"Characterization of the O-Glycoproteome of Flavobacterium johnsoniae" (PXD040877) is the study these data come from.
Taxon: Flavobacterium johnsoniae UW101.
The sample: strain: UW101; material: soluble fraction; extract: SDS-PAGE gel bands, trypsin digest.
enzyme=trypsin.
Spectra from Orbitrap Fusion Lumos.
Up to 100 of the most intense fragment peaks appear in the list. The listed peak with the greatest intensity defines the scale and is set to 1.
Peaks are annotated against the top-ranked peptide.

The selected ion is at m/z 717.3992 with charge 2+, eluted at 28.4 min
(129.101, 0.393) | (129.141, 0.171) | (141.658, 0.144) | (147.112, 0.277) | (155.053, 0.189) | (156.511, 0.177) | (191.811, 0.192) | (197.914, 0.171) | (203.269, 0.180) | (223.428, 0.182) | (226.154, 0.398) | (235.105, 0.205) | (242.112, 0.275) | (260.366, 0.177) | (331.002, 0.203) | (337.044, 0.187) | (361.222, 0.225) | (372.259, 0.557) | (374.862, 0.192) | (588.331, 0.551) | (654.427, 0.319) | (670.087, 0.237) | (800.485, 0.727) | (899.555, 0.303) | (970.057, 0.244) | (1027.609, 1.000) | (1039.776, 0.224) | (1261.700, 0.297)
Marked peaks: 147.11 = y1 +K, 372.26 = y3 +PK, 588.33 = y5 +SE, 800.49 = y7 +LV, 899.56 = y8 +V, 1027.61 = y10 +GA, 1261.70 = y12 +SF, 129.10 = y1-18, 242.11 = b3-18, 226.15 = internal-PK, 235.11 = internal-SF
ID: ATSFGAVLVSEPKK (0.99)
Modifications: none; Chemical formula: C65H108N16O20; Monoisotopic mass: 1432.7926 Da; Intensity explained: 59%; Bonds covered: 7 of 13; Order not shown by the fragments: A1-T2, S3-F4, G5-A6, L8-V9, S10-E11, P12-K13